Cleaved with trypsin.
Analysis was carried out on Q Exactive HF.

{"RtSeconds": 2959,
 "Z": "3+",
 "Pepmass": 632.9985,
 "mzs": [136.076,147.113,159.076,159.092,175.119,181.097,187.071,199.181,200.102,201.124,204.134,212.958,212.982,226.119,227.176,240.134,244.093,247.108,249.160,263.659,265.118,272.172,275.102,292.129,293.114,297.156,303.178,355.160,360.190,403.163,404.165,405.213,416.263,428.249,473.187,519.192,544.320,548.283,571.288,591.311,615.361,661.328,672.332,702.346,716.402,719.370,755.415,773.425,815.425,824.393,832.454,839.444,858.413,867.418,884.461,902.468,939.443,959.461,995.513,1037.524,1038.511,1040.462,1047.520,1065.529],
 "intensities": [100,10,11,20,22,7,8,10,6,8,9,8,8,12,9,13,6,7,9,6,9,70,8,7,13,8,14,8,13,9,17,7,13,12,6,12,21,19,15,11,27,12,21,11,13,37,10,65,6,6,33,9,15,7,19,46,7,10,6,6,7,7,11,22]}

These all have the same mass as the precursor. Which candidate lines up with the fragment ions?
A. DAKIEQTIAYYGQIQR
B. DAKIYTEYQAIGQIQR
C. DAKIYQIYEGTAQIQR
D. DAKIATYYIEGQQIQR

C = DAKIYQIYEGTAQIQR.

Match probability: 0.99
Ions assigned: 136.076 = imm Y | 773.425 = y7 | 902.468 = y8 | 719.370 = b6 | 832.454 = b7 | 615.361 = y5 | 1065.529 = y9 | 175.119 = y1 | 544.320 = y4 | 884.461 = y8-H2O | 303.178 = y2 | 716.402 = y6 | 416.263 = y3 | 360.190 = b6++ | 293.114 = YE internal | 428.249 = b4 | 702.346 = b6-NH3 | 591.311 = b5 | 159.076 = a2 | 1047.520 = y9-H2O | 755.415 = y7-H2O | 265.118 = YE-CO internal | 187.071 = b2 | 297.156 = b3-H2O | 275.102 = YE-H2O internal | 405.213 = IYQ internal | 292.129 = YQ internal | 815.425 = b7-NH3 | 200.102 = AQ internal | 995.513 = b8